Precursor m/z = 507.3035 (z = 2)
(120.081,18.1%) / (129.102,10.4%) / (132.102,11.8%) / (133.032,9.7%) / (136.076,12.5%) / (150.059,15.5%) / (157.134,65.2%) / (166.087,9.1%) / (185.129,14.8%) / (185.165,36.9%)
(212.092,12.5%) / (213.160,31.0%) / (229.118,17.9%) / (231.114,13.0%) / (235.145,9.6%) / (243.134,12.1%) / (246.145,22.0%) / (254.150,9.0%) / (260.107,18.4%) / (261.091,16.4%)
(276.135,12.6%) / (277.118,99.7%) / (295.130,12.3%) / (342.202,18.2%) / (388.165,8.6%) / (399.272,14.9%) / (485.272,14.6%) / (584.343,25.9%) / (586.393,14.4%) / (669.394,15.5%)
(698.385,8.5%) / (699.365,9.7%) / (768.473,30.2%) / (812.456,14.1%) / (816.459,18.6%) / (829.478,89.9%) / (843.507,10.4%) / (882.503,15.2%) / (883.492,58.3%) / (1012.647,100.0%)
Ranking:
#1 ALNEKLVNL | 99%
PTMs: none
Molecular formula: C45H80N12O14
Precursor mass error: +0.7 ppm
Explained intensity: 31%
Cleavages seen: 5 of 8
Source protein: Eukaryotic translation initiation factor 3 subunit F (EIF3F, O00303)
Protein positions: 349-357
Neutral mass: 1012.592 Da
Peak labels:
(120.081,18.1%) <n/a> / (129.102,10.4%) <n/a> / (132.102,11.8%) <y1> / (133.032,9.7%) <n/a> / (136.076,12.5%) <n/a> / (150.059,15.5%) <n/a> / (157.134,65.2%) <a2> / (166.087,9.1%) <n/a> / (185.129,14.8%) <b2> / (185.165,36.9%) <n/a>
(212.092,12.5%) <n/a> / (213.160,31.0%) <n/a> / (229.118,17.9%) <y2-NH3> / (231.114,13.0%) <n/a> / (235.145,9.6%) <n/a> / (243.134,12.1%) <n/a> / (246.145,22.0%) <y2> / (254.150,9.0%) <n/a> / (260.107,18.4%) <n/a> / (261.091,16.4%) <n/a>
(276.135,12.6%) <n/a> / (277.118,99.7%) <n/a> / (295.130,12.3%) <n/a> / (342.202,18.2%) <n/a> / (388.165,8.6%) <n/a> / (399.272,14.9%) <n/a> / (485.272,14.6%) <int LNEK> / (584.343,25.9%) <n/a> / (586.393,14.4%) <y5> / (669.394,15.5%) <b6>
(698.385,8.5%) <n/a> / (699.365,9.7%) <n/a> / (768.473,30.2%) <n/a> / (812.456,14.1%) <y7-NH3> / (816.459,18.6%) <n/a> / (829.478,89.9%) <y7> / (843.507,10.4%) <n/a> / (882.503,15.2%) <b8> / (883.492,58.3%) <n/a> / (1012.647,100.0%) <n/a>

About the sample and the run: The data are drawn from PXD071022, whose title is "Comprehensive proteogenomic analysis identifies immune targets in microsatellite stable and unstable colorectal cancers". The sample was obtained from Homo sapiens. Sample details: material: primary tumor tissue (colon); clinical group: colorectal adenocarcinoma; extract: HLA class I peptides (W6/32 immunoprecipitation). Sample preparation did not include digestion with a protease. The instrument used was Orbitrap Ascend.